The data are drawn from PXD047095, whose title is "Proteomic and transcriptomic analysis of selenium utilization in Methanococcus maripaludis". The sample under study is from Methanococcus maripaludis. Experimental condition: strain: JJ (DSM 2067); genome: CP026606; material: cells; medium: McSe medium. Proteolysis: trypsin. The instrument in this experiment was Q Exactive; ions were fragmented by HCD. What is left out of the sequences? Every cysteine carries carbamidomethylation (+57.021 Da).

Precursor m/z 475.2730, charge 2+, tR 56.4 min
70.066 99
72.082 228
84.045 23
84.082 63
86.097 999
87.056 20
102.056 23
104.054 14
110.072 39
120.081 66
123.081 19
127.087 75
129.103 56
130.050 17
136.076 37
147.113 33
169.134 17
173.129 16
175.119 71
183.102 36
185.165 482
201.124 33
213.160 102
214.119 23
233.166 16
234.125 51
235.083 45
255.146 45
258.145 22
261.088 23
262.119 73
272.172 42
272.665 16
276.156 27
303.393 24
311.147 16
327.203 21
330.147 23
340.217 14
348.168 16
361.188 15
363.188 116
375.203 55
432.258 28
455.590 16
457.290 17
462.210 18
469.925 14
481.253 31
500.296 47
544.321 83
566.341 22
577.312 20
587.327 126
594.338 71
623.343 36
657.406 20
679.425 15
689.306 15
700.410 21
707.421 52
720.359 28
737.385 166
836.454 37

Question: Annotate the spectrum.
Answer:
147.113: y1 +K
276.156: y2 +E
363.188: y3 +S
623.343: y5 +FL
737.385: y6 +N
836.454: y7 +V
213.160: b2 +LV
327.203: b3 +N
129.103: y1-H2O
258.145: y2-H2O
720.359: y6-NH3
185.165: a2
173.129: LS-CO internal
201.124: LS internal
214.119: VN internal
234.125: NF-CO internal
262.119: NF internal
361.188: VNF internal
375.203: NFL internal
72.082: imm. V
84.045: imm. E-H2O
84.082: imm. K-NH3
86.097: imm. L/I
87.056: imm. N
102.056: imm. E
120.081: imm. F

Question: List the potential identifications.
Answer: LVNFLSEK (confident, 98%)

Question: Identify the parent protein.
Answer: Carbonic anhydrase (mtcA1, Q877C7), residues 21 to 28; the same sequence is also encoded elsewhere (other genes: 5).

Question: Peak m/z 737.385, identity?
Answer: The signal at m/z 737.385 is annotated y6: the last 6 residues (NFLSEK), charge 1+.

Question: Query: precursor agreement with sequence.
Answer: The calculated m/z equals 475.2713; accordingly, the error equals +3.6 ppm.